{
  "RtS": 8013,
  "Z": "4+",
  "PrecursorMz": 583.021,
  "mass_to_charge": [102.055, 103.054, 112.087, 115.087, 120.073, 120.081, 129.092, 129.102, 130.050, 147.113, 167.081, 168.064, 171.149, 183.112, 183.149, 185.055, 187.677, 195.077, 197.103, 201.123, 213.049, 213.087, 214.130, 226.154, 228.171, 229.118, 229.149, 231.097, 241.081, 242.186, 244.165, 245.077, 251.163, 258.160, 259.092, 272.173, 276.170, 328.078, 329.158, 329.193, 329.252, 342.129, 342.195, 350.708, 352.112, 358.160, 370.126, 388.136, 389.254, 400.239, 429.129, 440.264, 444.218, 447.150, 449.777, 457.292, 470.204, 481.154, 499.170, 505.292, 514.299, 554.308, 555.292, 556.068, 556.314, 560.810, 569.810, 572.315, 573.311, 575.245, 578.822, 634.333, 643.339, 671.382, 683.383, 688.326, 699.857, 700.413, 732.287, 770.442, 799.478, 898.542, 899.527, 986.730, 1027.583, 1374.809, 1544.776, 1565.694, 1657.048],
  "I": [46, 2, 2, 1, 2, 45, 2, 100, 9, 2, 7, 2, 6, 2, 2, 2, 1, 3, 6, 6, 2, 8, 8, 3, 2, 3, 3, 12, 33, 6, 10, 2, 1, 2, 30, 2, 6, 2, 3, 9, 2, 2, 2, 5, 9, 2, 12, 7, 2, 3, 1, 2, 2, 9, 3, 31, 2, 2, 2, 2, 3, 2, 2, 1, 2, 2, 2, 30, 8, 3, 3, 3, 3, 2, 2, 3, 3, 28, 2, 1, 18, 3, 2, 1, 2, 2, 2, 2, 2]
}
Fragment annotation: 147.11 y1+ | 244.17 y2+ | 457.29 y4+ | 229.15 y4++ | 572.32 y5+ | 700.41 y6+ | 350.71 y6++ | 799.48 y7+ | 400.24 y7++ | 898.54 y8+ | 449.78 y8++ | 1027.58 y9+ | 514.30 y9++ | 578.82 y10++ | 643.34 y11++ | 242.19 b2+ | 389.25 b3+ | 129.10 y1-H2O+ | 226.15 y2-H2O+ | 440.26 y4-NH3+ | 554.31 y5-H2O+ | 555.29 y5-NH3+ | 683.38 y6-NH3+ | 342.20 y6-NH3++ | 505.29 y9-H2O++ | 569.81 y10-H2O++ | 634.33 y11-H2O++ | 573.31 b5-H3PO4+ | 688.33 b6-H3PO4+ | 329.16 int DGR | 358.16 int EEV | 370.13 int EEE-H2O | 388.14 int EEE | 102.06 imm. E | 112.09 imm. R-NH3 | 120.08 imm. F
Best candidate: LKFS[+79.9663]DDEEEEEVVKDGRPK [99%]
Modifications: phosphorylation on S4 | Chemical formula: C96H154N25O40P | Theoretical neutral mass: 2328.0523 Da | Matched intensity: 63% | Source protein: Protein PRRC2B (PRRC2B, Q5JSZ5) | Protein positions: 385-403 | Organism: Homo sapiens | Residues whose order the peaks leave open: L1-K2, S4-E8, G16-R17

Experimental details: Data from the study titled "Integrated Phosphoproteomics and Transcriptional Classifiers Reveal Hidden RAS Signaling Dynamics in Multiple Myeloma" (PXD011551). The analysed material came from Homo sapiens. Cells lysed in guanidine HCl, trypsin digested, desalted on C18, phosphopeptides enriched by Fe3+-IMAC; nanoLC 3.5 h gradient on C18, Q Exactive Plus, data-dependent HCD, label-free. The protease here was trypsin. Which instrument and fragmentation? Q Exactive Plus and HCD.